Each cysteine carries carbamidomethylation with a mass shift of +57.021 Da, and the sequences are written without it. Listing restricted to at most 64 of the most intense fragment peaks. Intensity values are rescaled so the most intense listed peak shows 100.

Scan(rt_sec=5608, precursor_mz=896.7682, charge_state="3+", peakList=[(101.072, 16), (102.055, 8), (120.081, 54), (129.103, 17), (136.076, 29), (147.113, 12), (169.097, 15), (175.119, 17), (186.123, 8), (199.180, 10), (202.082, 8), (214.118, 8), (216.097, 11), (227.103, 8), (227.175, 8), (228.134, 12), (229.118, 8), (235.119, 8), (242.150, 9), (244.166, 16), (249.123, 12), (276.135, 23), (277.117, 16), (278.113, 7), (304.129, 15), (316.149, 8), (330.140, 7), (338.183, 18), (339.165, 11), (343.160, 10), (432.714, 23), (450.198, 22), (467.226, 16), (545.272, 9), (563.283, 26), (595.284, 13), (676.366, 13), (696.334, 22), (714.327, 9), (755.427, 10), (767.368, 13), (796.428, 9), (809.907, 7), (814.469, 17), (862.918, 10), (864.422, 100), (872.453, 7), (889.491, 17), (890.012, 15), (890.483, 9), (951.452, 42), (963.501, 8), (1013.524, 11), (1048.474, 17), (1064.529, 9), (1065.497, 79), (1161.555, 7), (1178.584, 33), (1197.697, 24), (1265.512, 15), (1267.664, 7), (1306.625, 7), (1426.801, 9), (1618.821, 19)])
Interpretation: SSFQLLNVEYNSQLNSPATQEYR
Confidence: 99%
Modifications: none
Formula: C117H178N32O41
Error: +0.0 ppm
Taxon: Homo sapiens
Ion assignments:
175.119,y1
338.183,y2
467.226,y3
595.284,y4
696.334,y5
767.368,y6
864.422,y7
432.714,y7^2
951.452,y8
1065.497,y9
1178.584,y10
450.198,b4
563.283,b5
676.366,b6
1048.474,y9-17
1161.555,y10-17
304.129,b3-18
545.272,b5-18
872.453,b8-17
169.097,PA internal
186.123,NV-28 internal
199.180,LL-28 internal
202.082,NS internal
214.118,NV internal
216.097,SQ internal
227.175,LL internal
228.134,LN internal
229.118,VE internal
242.150,QL internal
276.135,FQ internal
278.113,YN internal
330.140,NSQ internal
343.160,NVE internal
101.072,Q immonium
102.055,E immonium
120.081,F immonium
136.076,Y immonium

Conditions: organism=Homo sapiens. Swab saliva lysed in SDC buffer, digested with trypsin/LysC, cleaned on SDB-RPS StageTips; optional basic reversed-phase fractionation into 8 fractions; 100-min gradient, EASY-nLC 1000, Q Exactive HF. Conditions of this sample: material: saliva; clinical group: healthy; fraction: 2. Cleavage enzyme: trypsin. Fragmentation | HCD.